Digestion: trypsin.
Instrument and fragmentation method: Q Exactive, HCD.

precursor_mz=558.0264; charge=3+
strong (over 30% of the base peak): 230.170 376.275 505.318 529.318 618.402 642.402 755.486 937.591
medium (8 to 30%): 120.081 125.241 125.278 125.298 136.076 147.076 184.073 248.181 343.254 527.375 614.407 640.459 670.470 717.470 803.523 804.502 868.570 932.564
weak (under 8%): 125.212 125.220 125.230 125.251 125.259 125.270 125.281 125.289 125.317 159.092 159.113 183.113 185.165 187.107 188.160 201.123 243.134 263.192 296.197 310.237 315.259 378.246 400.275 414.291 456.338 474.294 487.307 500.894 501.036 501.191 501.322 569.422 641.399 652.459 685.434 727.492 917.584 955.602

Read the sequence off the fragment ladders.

The precursor's neutral mass is 1671.057 Da, given m/z 558.0264 and charge 3+.

y ladder from the C-terminus, baseline water + proton = 19.018:
y1 376.275: +357.257 = K(+229.16)
y2 505.318: +129.043 = E
y3 618.402: +113.084 = L/I
y4 717.470: +99.068 = V
y5 804.502: +87.032 = S
y6 917.584: +113.082 = L/I
From: last y ion; to: whole peptide (MH+); difference: 754.48 = a gap of unknown composition

The b series is read from the N-terminus and starts from a proton (1.007):
b2 400.275: +399.268 = perhaps A + V, or G + L/I, after taking off the terminal +229.16 (order unknown)
b3 529.318: +129.043 = E
b4 642.402: +113.084 = L/I
b5 755.486: +113.084 = L/I
b6 868.570: +113.084 = L/I
b7 955.602: +87.032 = S

Together the steps give <gap 399.268>ELLLSVLEK(tmt), with each open stretch written as its mass. I and L are not distinguished.

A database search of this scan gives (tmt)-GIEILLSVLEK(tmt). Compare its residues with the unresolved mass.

The gap of 399.268 is (tmt)-GI, calculated 399.268.
The peptide's calculated mass is 1671.059 Da.

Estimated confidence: secure, 99%
Peak annotations:
internal SV-CO: 159.113
internal LS-H2O: 183.113
internal SV: 187.107
internal LS: 201.123
whole tag: 230.170
internal IE: 243.134
y1: 376.275
b2: 400.275
y2-H2O: 487.307
a3: 501.322
y2: 505.318
b3: 529.318
a4: 614.407
y3: 618.402
b4: 642.402
y4: 717.470
a5: 727.492
b5: 755.486
y5: 804.502
b6: 868.570
y6: 917.584
b7-H2O: 937.591
b7: 955.602